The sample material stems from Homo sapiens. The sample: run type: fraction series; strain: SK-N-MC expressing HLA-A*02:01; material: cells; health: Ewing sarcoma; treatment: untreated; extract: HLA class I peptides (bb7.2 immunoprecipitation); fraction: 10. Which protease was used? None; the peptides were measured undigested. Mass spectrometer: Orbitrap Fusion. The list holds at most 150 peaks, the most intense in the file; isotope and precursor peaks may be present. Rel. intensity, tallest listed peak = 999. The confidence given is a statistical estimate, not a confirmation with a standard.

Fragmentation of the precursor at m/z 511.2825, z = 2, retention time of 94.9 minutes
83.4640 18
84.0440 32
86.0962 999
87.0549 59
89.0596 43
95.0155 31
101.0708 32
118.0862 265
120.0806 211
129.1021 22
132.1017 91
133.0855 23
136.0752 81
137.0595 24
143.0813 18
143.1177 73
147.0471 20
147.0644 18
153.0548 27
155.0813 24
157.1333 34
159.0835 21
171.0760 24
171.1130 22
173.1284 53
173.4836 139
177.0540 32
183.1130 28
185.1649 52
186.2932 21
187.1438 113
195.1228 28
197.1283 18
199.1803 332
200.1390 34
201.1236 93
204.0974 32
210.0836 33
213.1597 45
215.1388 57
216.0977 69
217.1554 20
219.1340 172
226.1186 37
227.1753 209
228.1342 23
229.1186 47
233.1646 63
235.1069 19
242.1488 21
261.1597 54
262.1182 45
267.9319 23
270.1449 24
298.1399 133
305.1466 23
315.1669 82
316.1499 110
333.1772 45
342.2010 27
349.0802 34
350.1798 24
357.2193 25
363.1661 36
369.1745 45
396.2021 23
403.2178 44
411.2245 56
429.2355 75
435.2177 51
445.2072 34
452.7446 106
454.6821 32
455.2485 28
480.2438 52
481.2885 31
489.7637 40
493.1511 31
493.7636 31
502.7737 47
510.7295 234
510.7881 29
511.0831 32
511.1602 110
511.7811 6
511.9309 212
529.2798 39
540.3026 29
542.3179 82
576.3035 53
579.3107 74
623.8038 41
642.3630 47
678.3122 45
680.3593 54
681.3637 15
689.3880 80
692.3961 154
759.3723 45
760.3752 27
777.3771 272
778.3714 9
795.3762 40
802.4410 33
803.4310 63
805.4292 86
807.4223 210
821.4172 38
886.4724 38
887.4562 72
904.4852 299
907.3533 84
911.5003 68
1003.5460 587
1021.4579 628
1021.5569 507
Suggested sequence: IIDSLFNTV [99%]
Mods: none | Monoisotopic mass: 1020.5492 Da | Error: +1.3 ppm | Share of listed intensity explained: 47% | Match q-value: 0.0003 | Species: Homo sapiens | Order not shown by the fragments: none
Fragment annotation: 86.0962 [immonium L/I] | 87.0549 [immonium N] | 118.0862 [y(1)] | 120.0806 [immonium F] | 199.1803 [a(2)] | 201.1236 [y(2)-18] | 216.0977 [internal-NT] | 219.1340 [y(2)] | 227.1753 [b(2)] | 229.1186 [internal-ID] | 233.1646 [internal-LF-28] | 261.1597 [internal-LF] | 262.1182 [internal-FN] | 315.1669 [y(3)-18] | 316.1499 [y(3)-17] | 333.1772 [y(3)] | 342.2010 [b(3)] | 363.1661 [internal-FNT] | 411.2245 [b(4)-18] | 429.2355 [b(4)] | 480.2438 [y(4)] | 502.7737 [parent-17(2+)] | 542.3179 [b(5)] | 576.3035 [y(5)-17] | 680.3593 [y(6)] | 681.3637 [y(6)+i] | 689.3880 [b(6)] | 777.3771 [y(7)-18] | 803.4310 [b(7)] | 886.4724 [b(8)-18] | 887.4562 [b(8)-17] | 904.4852 [b(8)] | 1021.5569 [parent]